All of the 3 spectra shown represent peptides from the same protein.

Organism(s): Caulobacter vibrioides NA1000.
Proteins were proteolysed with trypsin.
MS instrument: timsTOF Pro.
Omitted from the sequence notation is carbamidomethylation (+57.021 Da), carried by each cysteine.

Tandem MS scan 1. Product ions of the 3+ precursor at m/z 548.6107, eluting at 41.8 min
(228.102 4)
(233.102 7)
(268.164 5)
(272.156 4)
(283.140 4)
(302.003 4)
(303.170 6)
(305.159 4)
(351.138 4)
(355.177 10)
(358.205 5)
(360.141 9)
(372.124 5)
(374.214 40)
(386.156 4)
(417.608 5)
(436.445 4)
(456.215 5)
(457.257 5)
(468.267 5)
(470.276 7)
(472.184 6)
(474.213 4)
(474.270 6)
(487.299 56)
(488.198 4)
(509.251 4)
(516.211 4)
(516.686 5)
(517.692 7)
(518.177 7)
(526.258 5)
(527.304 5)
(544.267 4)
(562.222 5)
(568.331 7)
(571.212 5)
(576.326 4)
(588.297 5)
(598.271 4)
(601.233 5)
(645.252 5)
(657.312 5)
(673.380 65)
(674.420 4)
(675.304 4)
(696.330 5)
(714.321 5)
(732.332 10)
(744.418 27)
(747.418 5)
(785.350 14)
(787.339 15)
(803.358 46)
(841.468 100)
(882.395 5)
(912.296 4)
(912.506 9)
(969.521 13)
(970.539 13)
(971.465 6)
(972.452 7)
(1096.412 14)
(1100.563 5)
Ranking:
  AITEEMGAPAWLAQR, probability 0.99
Peak labels: 374.214 y3 | 487.299 y4 | 673.380 y5 | 744.418 y6 | 841.468 y7 | 912.506 y8 | 969.521 y9 | 1100.563 y10 | 544.267 b5 | 675.304 b6 | 732.332 b7 | 803.358 b8 | 971.465 b10 | 470.276 y4-NH3 | 268.164 b3-H2O | 526.258 b5-H2O | 714.321 b7-H2O | 785.350 b8-H2O | 882.395 b9-H2O | 355.177 internal PAW | 360.141 internal TEE

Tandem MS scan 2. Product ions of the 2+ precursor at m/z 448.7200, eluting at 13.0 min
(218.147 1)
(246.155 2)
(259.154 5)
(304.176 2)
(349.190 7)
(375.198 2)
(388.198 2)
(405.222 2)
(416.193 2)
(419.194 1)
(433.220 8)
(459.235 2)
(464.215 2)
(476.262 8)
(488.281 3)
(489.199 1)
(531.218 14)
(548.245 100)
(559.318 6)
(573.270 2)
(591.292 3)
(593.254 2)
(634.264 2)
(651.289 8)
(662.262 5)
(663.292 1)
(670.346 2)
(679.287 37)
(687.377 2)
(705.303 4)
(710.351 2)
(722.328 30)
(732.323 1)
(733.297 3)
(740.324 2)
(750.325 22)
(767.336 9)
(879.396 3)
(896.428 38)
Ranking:
  RFEDMAK, probability 0.99
Peak labels: 218.147 y2 | 349.190 y3 | 464.215 y4 | 593.254 y5 | 740.324 y6 | 304.176 b2 | 433.220 b3 | 548.245 b4 | 679.287 b5 | 750.325 b6 | 722.328 y6-H2O | 416.193 b3-NH3 | 531.218 b4-NH3 | 662.262 b5-NH3 | 732.323 b6-H2O | 733.297 b6-NH3 | 405.222 a3 | 651.289 a5 | 896.428 parent

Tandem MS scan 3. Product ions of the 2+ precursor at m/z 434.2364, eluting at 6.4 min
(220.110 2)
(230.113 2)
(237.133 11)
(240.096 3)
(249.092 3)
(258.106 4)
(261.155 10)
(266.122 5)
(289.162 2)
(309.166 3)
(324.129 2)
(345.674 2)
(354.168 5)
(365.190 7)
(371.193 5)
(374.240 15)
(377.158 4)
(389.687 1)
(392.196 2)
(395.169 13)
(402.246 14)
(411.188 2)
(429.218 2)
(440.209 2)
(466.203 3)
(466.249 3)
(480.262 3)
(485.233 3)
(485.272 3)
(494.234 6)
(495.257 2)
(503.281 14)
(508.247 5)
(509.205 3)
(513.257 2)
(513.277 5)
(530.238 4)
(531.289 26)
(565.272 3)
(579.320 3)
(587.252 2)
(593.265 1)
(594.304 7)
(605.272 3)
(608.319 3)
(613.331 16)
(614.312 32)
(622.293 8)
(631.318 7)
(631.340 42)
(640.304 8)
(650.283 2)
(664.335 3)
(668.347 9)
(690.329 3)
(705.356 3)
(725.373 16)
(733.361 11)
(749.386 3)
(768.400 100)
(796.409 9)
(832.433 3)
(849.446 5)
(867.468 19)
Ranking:
  VHQELGGK, probability 0.99
Peak labels: 261.155 y3 | 374.240 y4 | 503.281 y5 | 631.340 y6 | 768.400 y7 | 237.133 b2 | 365.190 b3 | 494.234 b4 | 664.335 b6 | 485.272 y5-H2O | 613.331 y6-H2O | 614.312 y6-NH3 | 867.468 parent | 230.113 internal QE-CO | 240.096 internal QE-H2O | 258.106 internal QE | 266.122 internal HQ | 371.193 internal QEL | 377.158 internal HQE-H2O | 395.169 internal HQE | 508.247 internal HQEL

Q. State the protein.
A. Aldehyde dehydrogenase (CCNA_00424, A0A0H3C6U9).

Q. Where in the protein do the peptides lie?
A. RFEDMAK (80-86), AITEEMGAPAWLAQR (87-101), VHQELGGK (242-249).

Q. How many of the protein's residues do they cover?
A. Sequence coverage: 30/479 residues, 6%.